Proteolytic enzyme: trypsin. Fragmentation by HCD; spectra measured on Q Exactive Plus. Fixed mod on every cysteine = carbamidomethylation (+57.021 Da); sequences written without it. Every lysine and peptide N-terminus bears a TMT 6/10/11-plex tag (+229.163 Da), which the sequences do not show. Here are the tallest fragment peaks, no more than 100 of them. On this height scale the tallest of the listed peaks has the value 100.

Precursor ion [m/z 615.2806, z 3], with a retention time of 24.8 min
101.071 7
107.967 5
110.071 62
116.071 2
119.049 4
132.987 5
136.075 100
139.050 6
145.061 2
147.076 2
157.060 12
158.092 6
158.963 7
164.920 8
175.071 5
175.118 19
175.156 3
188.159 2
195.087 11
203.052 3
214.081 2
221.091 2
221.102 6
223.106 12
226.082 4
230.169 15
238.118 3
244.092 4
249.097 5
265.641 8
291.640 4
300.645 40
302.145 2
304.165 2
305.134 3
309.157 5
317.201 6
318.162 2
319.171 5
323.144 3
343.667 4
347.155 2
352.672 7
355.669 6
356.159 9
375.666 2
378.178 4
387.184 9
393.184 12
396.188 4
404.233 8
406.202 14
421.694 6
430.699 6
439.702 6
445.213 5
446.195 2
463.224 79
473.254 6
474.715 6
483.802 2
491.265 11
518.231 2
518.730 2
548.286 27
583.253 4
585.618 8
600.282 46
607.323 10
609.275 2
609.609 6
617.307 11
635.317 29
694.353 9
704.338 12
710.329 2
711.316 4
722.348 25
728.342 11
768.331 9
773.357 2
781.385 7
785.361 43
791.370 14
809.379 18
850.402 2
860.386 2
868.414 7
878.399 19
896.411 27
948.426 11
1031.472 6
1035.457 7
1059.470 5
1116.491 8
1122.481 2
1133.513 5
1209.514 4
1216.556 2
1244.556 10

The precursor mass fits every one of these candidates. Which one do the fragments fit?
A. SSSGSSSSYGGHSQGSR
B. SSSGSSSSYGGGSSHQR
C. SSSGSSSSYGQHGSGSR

Choose C, SSSGSSSSYGQHGSGSR.

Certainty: high, 99%
Peak identities: 101.071 -> imm Q, 110.071 -> imm H, 136.075 -> imm Y, 145.061 -> int SG, 147.076 -> int SS-CO, 157.060 -> int SS-H2O, 158.092 -> y1-NH3, 175.071 -> int SS, 175.118 -> y1, 195.087 -> int HG, 221.091 -> int YG, 230.169 -> intact tag, 291.640 -> y6-H2O^2, 300.645 -> y6^2, 302.145 -> y3-NH3, 317.201 -> b1, 319.171 -> y3, 323.144 -> int GQH, 355.669 -> y7-H2O^2, 356.159 -> y7-NH3^2, 393.184 -> y8^2, 404.233 -> b2, 406.202 -> y4, 445.213 -> y5-H2O, 446.195 -> y5-NH3, 463.224 -> y5, 473.254 -> b3-H2O, 474.715 -> y9^2, 491.265 -> b3, 518.231 -> y10^2, 518.730 -> y10^2 iso1, 548.286 -> b4, 583.253 -> y6-NH3, 600.282 -> y6, 607.323 -> a5, 609.275 -> precursor-H2O^3, 609.609 -> precursor-NH3^3, 617.307 -> b5-H2O, 635.317 -> b5, 694.353 -> a6, 704.338 -> b6-H2O, 710.329 -> y7-H2O, 711.316 -> y7-NH3, 722.348 -> b6, 728.342 -> y7, 768.331 -> y8-NH3, 781.385 -> a7, 785.361 -> y8, 791.370 -> b7-H2O, 809.379 -> b7, 868.414 -> a8, 878.399 -> b8-H2O, 896.411 -> b8, 948.426 -> y9, 1035.457 -> y10, 1059.470 -> b9, 1116.491 -> b10, 1122.481 -> y11, 1209.514 -> y12, 1216.556 -> a11, 1244.556 -> b11